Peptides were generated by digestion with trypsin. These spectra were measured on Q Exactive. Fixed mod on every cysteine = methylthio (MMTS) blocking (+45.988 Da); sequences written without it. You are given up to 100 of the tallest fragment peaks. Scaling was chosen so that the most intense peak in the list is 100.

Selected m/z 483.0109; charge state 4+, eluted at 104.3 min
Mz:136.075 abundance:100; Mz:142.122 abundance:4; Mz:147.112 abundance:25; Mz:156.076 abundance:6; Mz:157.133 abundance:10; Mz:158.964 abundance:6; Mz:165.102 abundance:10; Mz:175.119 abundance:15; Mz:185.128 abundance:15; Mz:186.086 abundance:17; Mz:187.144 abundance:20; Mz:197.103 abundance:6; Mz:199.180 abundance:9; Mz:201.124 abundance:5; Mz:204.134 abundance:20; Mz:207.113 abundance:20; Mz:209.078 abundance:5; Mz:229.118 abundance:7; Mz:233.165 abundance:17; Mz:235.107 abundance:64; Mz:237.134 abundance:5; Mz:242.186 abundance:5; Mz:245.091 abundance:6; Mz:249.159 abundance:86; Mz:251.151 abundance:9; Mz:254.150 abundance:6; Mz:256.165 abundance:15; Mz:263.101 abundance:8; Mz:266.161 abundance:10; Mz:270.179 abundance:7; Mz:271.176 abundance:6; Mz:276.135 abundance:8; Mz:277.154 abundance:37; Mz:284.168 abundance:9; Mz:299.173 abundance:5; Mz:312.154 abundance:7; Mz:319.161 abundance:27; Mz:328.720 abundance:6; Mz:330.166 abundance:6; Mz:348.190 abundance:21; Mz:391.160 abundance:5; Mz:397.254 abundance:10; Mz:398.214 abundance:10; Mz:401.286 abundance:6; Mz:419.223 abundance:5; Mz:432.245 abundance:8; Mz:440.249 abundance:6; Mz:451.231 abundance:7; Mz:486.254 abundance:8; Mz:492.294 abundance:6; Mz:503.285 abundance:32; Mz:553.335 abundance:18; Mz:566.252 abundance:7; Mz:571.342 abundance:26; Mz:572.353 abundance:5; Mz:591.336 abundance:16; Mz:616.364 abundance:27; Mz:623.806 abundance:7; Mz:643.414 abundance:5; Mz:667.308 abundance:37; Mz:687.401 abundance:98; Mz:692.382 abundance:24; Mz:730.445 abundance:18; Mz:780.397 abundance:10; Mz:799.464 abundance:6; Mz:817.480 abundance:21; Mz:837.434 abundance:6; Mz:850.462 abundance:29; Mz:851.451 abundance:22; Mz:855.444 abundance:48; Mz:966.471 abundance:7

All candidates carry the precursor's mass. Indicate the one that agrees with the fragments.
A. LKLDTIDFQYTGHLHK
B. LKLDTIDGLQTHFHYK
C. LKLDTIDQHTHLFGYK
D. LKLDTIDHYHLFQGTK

LKLDTIDFQYTGHLHK (A).

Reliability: 99%
Fragment annotation:
136.075 → immonium Y
147.112 → y1+
242.186 → b2+
266.161 → y2-H2O+
284.168 → y2+
312.154 → internal LDT-H2O
330.166 → internal LDT
391.160 → internal DFQ
397.254 → y3+
419.223 → y7-H2O++
553.335 → b5-H2O+
571.342 → b5+
591.336 → y5+
692.382 → y6+
837.434 → y7-H2O+
855.444 → y7+
966.471 → y8-NH3+